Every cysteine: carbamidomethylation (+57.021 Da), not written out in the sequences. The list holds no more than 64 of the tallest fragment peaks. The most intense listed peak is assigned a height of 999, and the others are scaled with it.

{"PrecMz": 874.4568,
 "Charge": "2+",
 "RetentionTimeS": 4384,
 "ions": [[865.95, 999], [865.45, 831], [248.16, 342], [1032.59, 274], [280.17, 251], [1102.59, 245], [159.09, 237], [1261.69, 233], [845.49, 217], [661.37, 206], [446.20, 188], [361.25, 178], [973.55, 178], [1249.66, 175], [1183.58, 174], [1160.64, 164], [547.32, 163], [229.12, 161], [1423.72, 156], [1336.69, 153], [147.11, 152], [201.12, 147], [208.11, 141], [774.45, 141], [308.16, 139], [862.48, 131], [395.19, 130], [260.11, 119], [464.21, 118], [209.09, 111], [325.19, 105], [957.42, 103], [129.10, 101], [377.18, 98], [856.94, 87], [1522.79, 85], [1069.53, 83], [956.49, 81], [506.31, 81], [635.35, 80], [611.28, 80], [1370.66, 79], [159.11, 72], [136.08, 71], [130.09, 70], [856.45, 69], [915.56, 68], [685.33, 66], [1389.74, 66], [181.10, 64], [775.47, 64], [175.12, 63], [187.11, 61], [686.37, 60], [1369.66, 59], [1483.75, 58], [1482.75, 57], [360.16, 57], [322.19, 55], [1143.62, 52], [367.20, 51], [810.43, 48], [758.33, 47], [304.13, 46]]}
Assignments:
147.11,y_1 +K
248.16,y_2 +T
361.25,y_3 +L
547.32,y_4 +W
661.37,y_5 +N
774.45,y_6 +L
845.49,y_7 +A
973.55,y_8 +Q
1102.59,y_9 +E
1249.66,y_10 +F
1336.69,y_11 +S
1423.72,y_12 +S
1522.79,y_13 +V
810.43,y_14(2+) +P
325.19,b_3 +QPV
129.10,y_1-H2O
130.09,y_1-NH3
208.11,b_2-H2O
209.09,b_2-NH3
308.16,b_3-NH3
395.19,b_4-NH3
758.33,b_7-NH3
1069.53,b_10-H2O
1183.58,b_11-H2O
1369.66,b_12-H2O
1482.75,b_13-H2O
865.45,prec-H2O(2+)
159.11,VS-CO internal
187.11,VS internal
159.09,immonium W
775.47,y_6+i
865.95,prec-H2O(2+)+i
1370.66,b_12-H2O+i
1483.75,b_13-H2O+i
Best match: QPVSSFEQALNWLTK
Confidence: very strong
Also possible: none
PTMs: none
Calculated mass: 1746.8941 Da
Precursor mass error: +2.8 ppm
Explained intensity: 66%
Backbone bonds with an ion: 14 of 14

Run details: The material is from Photorhabdus laumondii. Proteins were digested with trypsin. The instrument used was Q Exactive.